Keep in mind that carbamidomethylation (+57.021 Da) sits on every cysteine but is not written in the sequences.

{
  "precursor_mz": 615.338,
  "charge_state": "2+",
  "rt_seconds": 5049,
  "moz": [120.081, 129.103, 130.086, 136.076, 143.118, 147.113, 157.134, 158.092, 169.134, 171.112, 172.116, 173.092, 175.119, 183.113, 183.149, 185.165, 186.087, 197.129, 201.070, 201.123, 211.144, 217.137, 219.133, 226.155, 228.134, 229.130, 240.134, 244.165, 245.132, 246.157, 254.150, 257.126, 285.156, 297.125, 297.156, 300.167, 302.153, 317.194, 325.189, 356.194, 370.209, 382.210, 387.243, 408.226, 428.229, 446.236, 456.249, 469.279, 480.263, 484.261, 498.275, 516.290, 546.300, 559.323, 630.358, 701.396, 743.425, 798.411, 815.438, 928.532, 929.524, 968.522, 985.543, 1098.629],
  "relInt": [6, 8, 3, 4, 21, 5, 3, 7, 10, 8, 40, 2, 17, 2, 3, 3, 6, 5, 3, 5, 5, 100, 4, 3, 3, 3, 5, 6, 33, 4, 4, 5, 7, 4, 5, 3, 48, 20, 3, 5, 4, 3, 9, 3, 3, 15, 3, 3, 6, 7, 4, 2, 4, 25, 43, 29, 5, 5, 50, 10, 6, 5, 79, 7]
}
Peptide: MLGLNAAIEAAR
Reliability: secure
PTMs: none
Formula: C52H92N16O16S
Theoretical neutral mass: 1228.6598 Da
Share of listed intensity explained: 74%
Backbone bonds with an ion: 11 of 11
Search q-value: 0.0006
Measured neutral mass: 1228.661 Da
Order not shown by the fragments: none
Peak assignments:
mz,ion
143.118,internal-LG-CO
158.092,y(1)-NH3+
171.112,internal-LG
175.119,y(1)+
186.087,internal-NA
217.137,a(2)+
228.134,internal-LN
229.130,y(2)-NH3+
245.132,b(2)+
246.157,y(2)+
257.126,internal-NAA
285.156,internal-GLN
300.167,y(3)-NH3+
302.153,b(3)+
317.194,y(3)+
356.194,internal-GLNA
370.209,internal-LNAA
408.226,y(8)++
428.229,y(4)-H2O+
446.236,y(4)+
456.249,y(9)-NH3++
559.323,y(5)+
630.358,y(6)+
701.396,y(7)+
798.411,y(8)-NH3+
815.438,y(8)+
968.522,y(10)-NH3+
985.543,y(10)+
1098.629,y(11)+

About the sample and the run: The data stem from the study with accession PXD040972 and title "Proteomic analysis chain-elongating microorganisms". The peptides come from proteins digested with trypsin. The instrument in this experiment was Q Exactive; ions were fragmented by HCD.